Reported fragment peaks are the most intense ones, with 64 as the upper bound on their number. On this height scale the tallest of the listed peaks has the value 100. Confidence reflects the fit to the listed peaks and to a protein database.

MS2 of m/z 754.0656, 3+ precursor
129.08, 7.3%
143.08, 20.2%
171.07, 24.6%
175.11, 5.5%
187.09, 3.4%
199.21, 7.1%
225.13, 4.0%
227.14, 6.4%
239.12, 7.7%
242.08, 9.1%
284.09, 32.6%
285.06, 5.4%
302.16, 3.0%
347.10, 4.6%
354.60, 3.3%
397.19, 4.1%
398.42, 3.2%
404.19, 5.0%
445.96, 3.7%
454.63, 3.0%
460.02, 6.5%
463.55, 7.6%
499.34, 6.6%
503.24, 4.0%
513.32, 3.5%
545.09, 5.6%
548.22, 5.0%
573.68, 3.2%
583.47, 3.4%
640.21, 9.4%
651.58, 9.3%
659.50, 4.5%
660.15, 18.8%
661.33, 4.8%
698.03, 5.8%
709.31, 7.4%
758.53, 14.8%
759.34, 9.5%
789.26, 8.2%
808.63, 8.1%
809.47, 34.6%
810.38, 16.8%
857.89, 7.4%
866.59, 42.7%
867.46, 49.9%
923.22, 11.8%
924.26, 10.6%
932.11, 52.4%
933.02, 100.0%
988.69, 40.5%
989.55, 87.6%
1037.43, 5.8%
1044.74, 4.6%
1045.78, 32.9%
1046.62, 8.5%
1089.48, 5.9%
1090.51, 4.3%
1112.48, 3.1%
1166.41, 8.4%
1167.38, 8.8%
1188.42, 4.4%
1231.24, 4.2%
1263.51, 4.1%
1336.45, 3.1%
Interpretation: GLLLMDTTFRDAHQ[+0.9840]SLLATR
ID confidence: probable
Modifications: deamidation on Q14
Backbone bonds with an ion: 13 of 19
Residues whose order the peaks leave open: G1-L2, T8-R10, A12-H13, S15-L16, A18-T19
Peak labels:
143.08,a2
171.07,b2
175.11,y1
284.09,b3
347.10,y3
397.19,b4
460.02,y4
499.34,y9(2+)
660.15,y6
661.33,y6+i
758.53,y13(2+)
789.26,y7
809.47,y14(2+)
857.89,y15-H2O(2+)
866.59,y15(2+)
923.22,y16-H2O(2+)
932.11,y16(2+)
988.69,y17(2+)
1045.78,y18(2+)
1112.48,y10
1263.51,b11

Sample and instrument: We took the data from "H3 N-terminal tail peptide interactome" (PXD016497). Sample species: Xenopus laevis. Sample conditions: material: egg extract; extract: biotinylated H3.3 N-terminal tail peptide pull-down, streptavidin beads. Digest: trypsin. MS instrument: Orbitrap Fusion | fragmentation: HCD. Low-resolution MS/MS; allow 0.5 m/z on fragment masses.